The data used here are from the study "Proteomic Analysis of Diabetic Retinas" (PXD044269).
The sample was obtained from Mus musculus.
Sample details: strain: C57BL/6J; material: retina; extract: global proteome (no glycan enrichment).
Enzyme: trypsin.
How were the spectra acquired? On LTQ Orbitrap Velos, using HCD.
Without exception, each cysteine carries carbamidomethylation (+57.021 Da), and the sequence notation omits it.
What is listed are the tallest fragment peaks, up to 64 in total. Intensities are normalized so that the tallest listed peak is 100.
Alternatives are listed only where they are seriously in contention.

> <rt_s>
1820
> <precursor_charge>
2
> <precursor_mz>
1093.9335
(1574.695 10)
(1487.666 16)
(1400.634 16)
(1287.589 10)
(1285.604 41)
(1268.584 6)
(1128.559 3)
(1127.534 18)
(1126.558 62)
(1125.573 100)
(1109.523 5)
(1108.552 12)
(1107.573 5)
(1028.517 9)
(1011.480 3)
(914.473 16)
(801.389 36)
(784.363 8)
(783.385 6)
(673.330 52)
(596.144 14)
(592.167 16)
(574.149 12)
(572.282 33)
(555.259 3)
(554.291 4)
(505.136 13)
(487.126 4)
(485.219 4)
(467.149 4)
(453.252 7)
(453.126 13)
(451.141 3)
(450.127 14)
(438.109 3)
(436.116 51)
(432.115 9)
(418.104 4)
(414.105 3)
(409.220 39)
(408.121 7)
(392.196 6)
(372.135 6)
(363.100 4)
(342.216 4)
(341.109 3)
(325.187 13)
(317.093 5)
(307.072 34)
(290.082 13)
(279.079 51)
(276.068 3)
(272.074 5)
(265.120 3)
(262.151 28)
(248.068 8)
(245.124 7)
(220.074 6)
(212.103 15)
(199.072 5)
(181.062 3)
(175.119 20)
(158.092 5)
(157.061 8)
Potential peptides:
1) CYECSSDCPNLQTYFSR [98%]
Modifications: only the fixed ones | Monoisotopic mass: 2185.8503 Da | Precursor mass error: +1.0 ppm | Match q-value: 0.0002 | Order not shown by the fragments: C1-C4
Fragment ions: 1125.573 [y9], 673.330 [y5], 1285.604 [y10], 409.220 [y3], 801.389 [y6], 572.282 [y4], 262.151 [y2], 175.119 [y1], 1487.666 [y12], 1400.634 [y11], 914.473 [y7], 212.103 [int PN], 450.127 [int CSSD], 325.187 [int PNL], 290.082 [int EC], 1108.552 [y9-NH3], 1574.695 [y13], 1028.517 [y8], 784.363 [y6-NH3], 248.068 [int CS], 245.124 [y2-NH3], 392.196 [y3-NH3], 372.135 [int CPN], 1268.584 [y10-NH3], 783.385 [y6-H2O], 220.074 [int CS-CO], 1107.573 [y9-H2O], 158.092 [y1-NH3], 363.100 [int SDC], 485.219 [int CPNL], 554.291 [y9-H2O 2+], 555.259 [y4-NH3], 1011.480 [y8-NH3], 265.120 [int TY], 276.068 [int DC]